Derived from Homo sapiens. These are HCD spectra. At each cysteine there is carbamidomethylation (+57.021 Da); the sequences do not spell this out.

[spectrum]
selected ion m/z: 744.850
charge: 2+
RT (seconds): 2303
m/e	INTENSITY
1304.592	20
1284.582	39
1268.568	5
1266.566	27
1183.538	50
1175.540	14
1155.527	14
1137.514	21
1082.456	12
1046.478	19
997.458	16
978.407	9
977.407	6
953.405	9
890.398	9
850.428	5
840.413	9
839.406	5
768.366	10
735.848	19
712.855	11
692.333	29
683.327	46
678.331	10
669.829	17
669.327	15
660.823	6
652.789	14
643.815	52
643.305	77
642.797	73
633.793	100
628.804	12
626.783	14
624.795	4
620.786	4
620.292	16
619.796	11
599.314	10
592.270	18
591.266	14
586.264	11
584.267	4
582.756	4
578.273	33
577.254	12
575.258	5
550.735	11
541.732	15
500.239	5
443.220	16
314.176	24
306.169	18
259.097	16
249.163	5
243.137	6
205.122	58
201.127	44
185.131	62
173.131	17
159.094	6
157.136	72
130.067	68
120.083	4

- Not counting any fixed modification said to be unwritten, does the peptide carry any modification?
  Yes, the peptide has oxidation on M9.

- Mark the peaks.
  y2 +VS (205.122) | y3 +T (306.169) | y7 (890.398) | y9 +GV (1046.478) | y10 +E (1175.540) | y11 +E (1304.592) | y11^2 (652.789) | b2 +AI (185.131) | b3 +E (314.176) | b4 +E (443.220) | b5 +G (500.239) | b6 +V (599.314) | b8 +NH (850.428) | b9 +M(+15.99) (997.458) | b10 +W (1183.538) | b10^2 (592.270) | b11 +T (1284.582) | b11^2 (642.797) | b12^2 +V (692.333) | b11-H2O (1266.566) | b11-H2O^2 (633.793) | b12-H2O^2 (683.327) | a2 (157.136) | precursor-CH4SO^2 (712.855) | precursor-H2O^2 (735.848) | internal-TV-CO (173.131) | internal-TV (201.127) | internal-IE (243.137) | internal-EE (259.097) | immonium W (159.094)

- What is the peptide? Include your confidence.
  - AIEEGVNHM(+15.99)WTVS, 0.99

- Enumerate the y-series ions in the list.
  y2, y3, y7, y9, y10 and y11.

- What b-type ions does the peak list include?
  b2, b3, b4, b5, b6, b8, b9, b10, b11 and b12.

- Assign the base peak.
  You are looking at b11-H2O^2 at m/z 633.793, which corresponds to the first 11 residues (AIEEGVNHMWT), charge 2+ after loss of water.